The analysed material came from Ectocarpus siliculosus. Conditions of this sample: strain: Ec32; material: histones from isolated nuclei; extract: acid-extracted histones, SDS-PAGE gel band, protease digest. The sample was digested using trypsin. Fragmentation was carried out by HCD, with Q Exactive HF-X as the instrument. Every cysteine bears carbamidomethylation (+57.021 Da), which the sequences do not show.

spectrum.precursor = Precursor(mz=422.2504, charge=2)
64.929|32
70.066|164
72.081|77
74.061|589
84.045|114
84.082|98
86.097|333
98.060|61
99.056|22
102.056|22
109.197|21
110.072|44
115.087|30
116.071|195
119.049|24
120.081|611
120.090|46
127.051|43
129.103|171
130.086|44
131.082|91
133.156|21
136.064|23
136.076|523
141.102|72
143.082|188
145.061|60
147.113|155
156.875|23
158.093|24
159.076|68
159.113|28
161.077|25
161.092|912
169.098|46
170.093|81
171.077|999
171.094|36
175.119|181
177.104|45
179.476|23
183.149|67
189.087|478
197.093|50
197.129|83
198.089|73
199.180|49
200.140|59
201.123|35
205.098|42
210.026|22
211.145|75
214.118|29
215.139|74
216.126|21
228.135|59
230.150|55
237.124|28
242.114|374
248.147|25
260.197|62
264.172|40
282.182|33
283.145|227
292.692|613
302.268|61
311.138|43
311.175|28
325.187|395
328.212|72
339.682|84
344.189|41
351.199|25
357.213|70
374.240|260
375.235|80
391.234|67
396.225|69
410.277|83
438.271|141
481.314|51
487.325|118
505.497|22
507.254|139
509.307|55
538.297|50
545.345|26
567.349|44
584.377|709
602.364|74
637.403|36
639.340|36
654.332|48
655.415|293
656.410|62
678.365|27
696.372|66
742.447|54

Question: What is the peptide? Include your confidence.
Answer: TSAPLNLK - firm, 99%

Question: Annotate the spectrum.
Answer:
mz,ion
70.066,imm(P)
74.061,a1
84.082,imm(K-NH3)
86.097,imm(L/I)
129.103,y1-H2O
130.086,y1-NH3
131.082,internal SA-CO
141.102,internal AP-CO
147.113,y1
159.076,internal SA
161.092,a2
169.098,internal AP
171.077,b2-H2O
183.149,internal PL-CO
189.087,b2
200.140,internal LN-CO
211.145,internal PL
228.135,internal LN
242.114,b3-H2O
260.197,y2
282.182,internal APL
292.692,y5++
325.187,internal PLN
328.212,y6++
357.213,y3-NH3
374.240,y3
396.225,internal APLN
438.271,internal PLNL
487.325,y4
567.349,y5-NH3
584.377,y5
655.415,y6
742.447,y7

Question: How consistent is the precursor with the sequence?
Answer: A theoretical m/z of 422.2504 puts the error at +0.1 ppm.